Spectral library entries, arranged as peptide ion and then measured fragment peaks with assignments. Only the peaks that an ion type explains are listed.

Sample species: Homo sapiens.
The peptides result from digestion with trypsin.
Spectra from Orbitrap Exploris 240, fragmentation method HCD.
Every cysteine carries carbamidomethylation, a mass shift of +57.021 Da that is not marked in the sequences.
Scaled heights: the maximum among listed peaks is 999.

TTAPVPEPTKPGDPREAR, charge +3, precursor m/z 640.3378
102.055 [36] "E immonium"
169.097 [55] "int. AP"
169.133 [102] "int. PV-CO"
175.120 [50] "y1"
185.092 [182] "b2-H2O"
197.128 [46] "int. PV"
199.108 [28] "int. PT"
203.104 [31] "b2"
227.101 [31] "int. PE"
246.156 [101] "y2"
256.128 [110] "b3-H2O"
268.166 [27] "int. APV"
306.167 [36] "y5-NH3^2+"
314.680 [999] "y5^2+"
327.203 [41] "int. PTK"
371.193 [43] "b4"
398.202 [32] "int. KPGD"
553.296 [35] "int. PEPTK"
572.976 [28] "y16^3+"
596.303 [106] "int. PTKPGD"
603.816 [25] "y11-NH3^2+"
612.327 [223] "y11^2+"
628.354 [257] "y5"
725.375 [305] "y13^2+"
823.421 [135] "y15^2+"
897.441 [45] "y8"
1291.663 [40] "b13"
Estimated confidence: confident, 99%

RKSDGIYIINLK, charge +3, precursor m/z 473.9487
112.087 [56] "R-NH3 immonium"
129.102 [301] "y1-H2O"
130.086 [126] "y1-NH3"
136.076 [867] "Y immonium"
147.113 [228] "y1"
244.134 [76] "b4^2+"
260.197 [222] "y2"
329.188 [53] "b6^2+"
341.218 [320] "int. IIN"
357.213 [153] "y3-NH3"
372.234 [49] "b3"
374.243 [344] "y3"
390.237 [39] "int. IYI"
401.711 [40] "b7-H2O^2+"
467.259 [47] "b8^2+"
468.268 [83] "prec-NH3^3+"
469.251 [43] "b4-H2O"
470.299 [49] "y4-NH3"
487.260 [258] "b4"
487.324 [723] "y4"
504.281 [115] "int. YIIN"
514.803 [999] "b9-H2O^2+"
516.297 [95] "y9-NH3^2+"
526.272 [56] "b5-H2O"
544.283 [448] "b5"
600.410 [500] "y5"
629.372 [429] "a6"
657.367 [379] "b6"
763.470 [481] "y6"
792.434 [91] "a7"
820.428 [181] "b7"
933.513 [48] "b8"
Estimated confidence: confident, 99%

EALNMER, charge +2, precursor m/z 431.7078
102.055 [181] "a1"
104.053 [37] "M immonium"
112.087 [30] "R-NH3 immonium"
157.108 [50] "y1-H2O"
157.133 [106] "int. AL-CO"
158.092 [111] "y1-NH3"
173.092 [338] "a2"
175.119 [588] "y1"
183.077 [196] "b2-H2O"
185.128 [47] "int. AL"
200.138 [47] "int. LN-CO"
201.087 [164] "b2"
228.134 [155] "int. LN"
286.148 [53] "y2-H2O"
287.135 [47] "y2-NH3"
296.160 [70] "b3-H2O"
304.161 [251] "y2"
435.201 [487] "y3"
532.218 [520] "y4-NH3"
549.244 [999] "y4"
645.298 [110] "y5-NH3"
662.327 [424] "y5"
733.366 [83] "y6"
Estimated confidence: confident, 99%

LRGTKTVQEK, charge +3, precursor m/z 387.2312
101.071 [63] "Q immonium"
101.108 [24] "K immonium"
102.055 [53] "E immonium"
112.087 [39] "R-NH3 immonium"
129.102 [999] "y1-H2O"
130.087 [151] "y1-NH3"
147.113 [133] "y1"
253.166 [82] "b2-NH3"
258.144 [83] "y2-H2O"
270.192 [64] "b2"
276.154 [77] "y2"
320.201 [56] "b6-H2O^2+"
320.694 [24] "b6-NH3^2+"
329.207 [102] "b6^2+"
381.226 [33] "prec-H2O^3+"
381.560 [51] "prec-NH3^3+"
400.265 [98] "a4"
404.213 [83] "y3"
410.251 [45] "b4-H2O"
428.264 [120] "b4"
503.281 [188] "y4"
556.357 [229] "b5"
604.330 [120] "y5"
639.392 [28] "b6-H2O"
657.401 [38] "b6"
Estimated confidence: confident, 99%